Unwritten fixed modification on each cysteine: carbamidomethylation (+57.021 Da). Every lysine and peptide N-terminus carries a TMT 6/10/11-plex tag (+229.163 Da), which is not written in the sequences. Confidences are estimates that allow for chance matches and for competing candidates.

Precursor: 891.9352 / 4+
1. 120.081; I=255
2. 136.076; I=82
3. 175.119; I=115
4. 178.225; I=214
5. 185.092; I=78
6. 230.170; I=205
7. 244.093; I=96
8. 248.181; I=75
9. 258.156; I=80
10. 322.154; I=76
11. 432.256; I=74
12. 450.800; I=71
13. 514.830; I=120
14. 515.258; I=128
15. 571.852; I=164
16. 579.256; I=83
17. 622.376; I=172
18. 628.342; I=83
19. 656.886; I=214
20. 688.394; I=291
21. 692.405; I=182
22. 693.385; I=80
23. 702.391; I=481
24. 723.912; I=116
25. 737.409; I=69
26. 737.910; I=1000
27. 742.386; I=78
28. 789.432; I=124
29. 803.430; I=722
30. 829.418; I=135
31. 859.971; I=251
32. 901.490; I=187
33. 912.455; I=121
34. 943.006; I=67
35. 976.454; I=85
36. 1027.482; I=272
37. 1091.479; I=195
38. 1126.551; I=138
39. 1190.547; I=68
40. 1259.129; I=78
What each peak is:
imm F	120.081
y_1+	175.119
tag ion	230.170
int(NE)	244.093
y_2-CH4SO+	258.156
y_2+	322.154
b_4++	450.800
b_5++	514.830
y_4-CH4SO+	515.258
b_6++	571.852
y_4+	579.256
b_7++	622.376
y_5-CH4SO+	628.342
b_8-H2O++	693.385
b_8++	702.391
b_9++	737.910
y_6-CH4SO+	742.386
b_10++	803.430
y_7-CH4SO+	829.418
b_11++	859.971
b_12-H2O++	901.490
y_8-CH4SO+	976.454
y_9-CH4SO+	1091.479
y_10-CH4SO+	1190.547
Call: LKEAQNTCAMLTTFNEVDM[Oxidation]SNIQEM[Oxidation]R
ID confidence: 0.90
Modifications: oxidation on M19 and oxidation on M25 | Chemical formula: C142[13C]8H248N38[15N]2O51S4 | Intensity explained: 69% | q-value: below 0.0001 | Precursor neutral mass: 3563.712 Da | Order taken from the database: L1-A4, T12-I22, Q23-E24

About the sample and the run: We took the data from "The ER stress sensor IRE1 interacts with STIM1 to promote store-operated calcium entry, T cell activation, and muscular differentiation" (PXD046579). Source species: Mus musculus. Sample details: strain: mouse embryonic fibroblasts; material: cells; medium: 25 mM glucose medium; extract: Fe-NTA phosphopeptide enrichment; mixed genotypes: IRE1 knockout and IRE1 knockout with IRE1-HA re-expression. The peptides result from digestion with trypsin. Tandem mass spectra were obtained on Orbitrap Fusion Lumos by means of HCD fragmentation.